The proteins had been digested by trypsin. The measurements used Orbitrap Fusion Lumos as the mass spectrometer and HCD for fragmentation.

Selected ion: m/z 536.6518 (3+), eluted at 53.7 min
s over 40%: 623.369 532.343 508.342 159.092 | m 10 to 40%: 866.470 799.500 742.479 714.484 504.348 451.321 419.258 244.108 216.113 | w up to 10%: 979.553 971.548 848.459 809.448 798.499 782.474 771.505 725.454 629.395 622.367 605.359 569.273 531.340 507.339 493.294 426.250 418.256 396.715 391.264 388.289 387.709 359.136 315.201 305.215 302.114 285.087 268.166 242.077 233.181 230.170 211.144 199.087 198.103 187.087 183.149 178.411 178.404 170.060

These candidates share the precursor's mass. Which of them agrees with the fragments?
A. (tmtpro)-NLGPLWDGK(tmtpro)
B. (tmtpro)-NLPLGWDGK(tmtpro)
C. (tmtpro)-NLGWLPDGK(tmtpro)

Result: B, (tmtpro)-NLPLGWDGK(tmtpro). Tally of matched b and y ions: 7 for A, 11 for B and 5 for C.

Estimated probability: 99%
Assignments:
159.092	immonium W
183.149	internal LP-CO
211.144	internal LP
216.113	internal GW-CO
244.108	internal GW
268.166	internal PLG
302.114	internal WD
305.215	whole tag
359.136	internal GWD
391.264	a1
396.715	y4-NH3++
419.258	b1
451.321	y1
504.348	a2
508.342	y2
532.343	b2
569.273	internal PLGWD
605.359	y3-H2O
623.369	y3
629.395	b3
714.484	a4
725.454	b4-NH3
742.479	b4
771.505	a5
782.474	b5-NH3
799.500	b5
809.448	y4
848.459	y5-H2O
866.470	y5
979.553	y6